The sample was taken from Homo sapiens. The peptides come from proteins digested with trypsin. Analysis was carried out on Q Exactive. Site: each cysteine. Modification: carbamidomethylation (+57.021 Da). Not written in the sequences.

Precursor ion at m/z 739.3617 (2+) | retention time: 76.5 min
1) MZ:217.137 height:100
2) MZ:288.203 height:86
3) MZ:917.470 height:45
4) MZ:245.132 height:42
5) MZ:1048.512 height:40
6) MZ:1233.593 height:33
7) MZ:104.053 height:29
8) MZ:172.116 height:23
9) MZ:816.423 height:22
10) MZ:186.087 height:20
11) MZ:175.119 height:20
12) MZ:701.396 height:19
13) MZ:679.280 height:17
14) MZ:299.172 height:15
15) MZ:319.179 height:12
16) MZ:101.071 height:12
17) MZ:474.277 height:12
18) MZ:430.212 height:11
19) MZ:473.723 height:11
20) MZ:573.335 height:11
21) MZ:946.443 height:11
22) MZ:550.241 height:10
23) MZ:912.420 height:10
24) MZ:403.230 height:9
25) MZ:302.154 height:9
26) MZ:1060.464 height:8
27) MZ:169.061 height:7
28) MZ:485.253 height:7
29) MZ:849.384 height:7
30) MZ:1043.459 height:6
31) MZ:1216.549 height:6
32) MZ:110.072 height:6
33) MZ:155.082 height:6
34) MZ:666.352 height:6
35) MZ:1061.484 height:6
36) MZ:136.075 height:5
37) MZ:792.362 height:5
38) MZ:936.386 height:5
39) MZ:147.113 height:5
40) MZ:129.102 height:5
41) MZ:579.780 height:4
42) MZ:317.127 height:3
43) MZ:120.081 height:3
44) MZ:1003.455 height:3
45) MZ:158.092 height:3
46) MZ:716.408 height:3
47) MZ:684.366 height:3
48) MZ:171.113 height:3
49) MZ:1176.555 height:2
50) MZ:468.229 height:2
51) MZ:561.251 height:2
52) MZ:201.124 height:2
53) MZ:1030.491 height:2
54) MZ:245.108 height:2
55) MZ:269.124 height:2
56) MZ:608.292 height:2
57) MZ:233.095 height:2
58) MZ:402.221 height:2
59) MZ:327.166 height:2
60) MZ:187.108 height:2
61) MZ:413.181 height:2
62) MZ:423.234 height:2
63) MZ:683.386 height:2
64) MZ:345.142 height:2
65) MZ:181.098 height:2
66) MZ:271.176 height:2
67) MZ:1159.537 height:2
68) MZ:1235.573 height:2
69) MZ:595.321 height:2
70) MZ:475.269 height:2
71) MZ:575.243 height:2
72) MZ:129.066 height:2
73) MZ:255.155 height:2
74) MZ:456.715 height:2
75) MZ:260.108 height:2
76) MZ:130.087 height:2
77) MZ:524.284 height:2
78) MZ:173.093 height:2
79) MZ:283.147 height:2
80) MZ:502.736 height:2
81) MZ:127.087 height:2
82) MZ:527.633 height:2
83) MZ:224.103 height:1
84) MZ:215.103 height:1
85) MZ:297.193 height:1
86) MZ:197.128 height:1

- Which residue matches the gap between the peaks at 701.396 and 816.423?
  Gap: 115.027 | Match: aspartate (D) | Residue mass: 115.027

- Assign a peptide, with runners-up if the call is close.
  MLGQMTDQVADLR
Certainty: confident

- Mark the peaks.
  175.12 y1, 288.20 y2, 403.23 y3, 573.34 y5, 701.40 y6, 816.42 y7, 917.47 y8, 1048.51 y9, 1233.59 y11, 245.13 b2, 302.15 b3, 430.21 b4, 561.25 b5, 158.09 y1-NH3, 271.18 y2-NH3, 683.39 y6-H2O, 684.37 y6-NH3, 1030.49 y9-H2O, 1159.54 y10-NH3, 579.78 y10-H2O(2+), 608.29 y11-H2O(2+), 217.14 a2, 402.22 a4, 171.11 internal-LG, 186.09 internal-GQ, 233.10 internal-MT, 260.11 internal-QM, 299.17 internal-LGQ, 317.13 internal-GQM, 345.14 internal-TDQ, 101.07 imm(Q), 104.05 imm(M)
Another precursor seems to contribute: TAIHTAAMDMLGGPGIESQCR (3+), giving 173.09 b2, 423.23 b4, 524.28 b5, 550.24 y4, 595.32 b6, 679.28 y5, 849.38 y7, 912.42 b9, 946.44 y8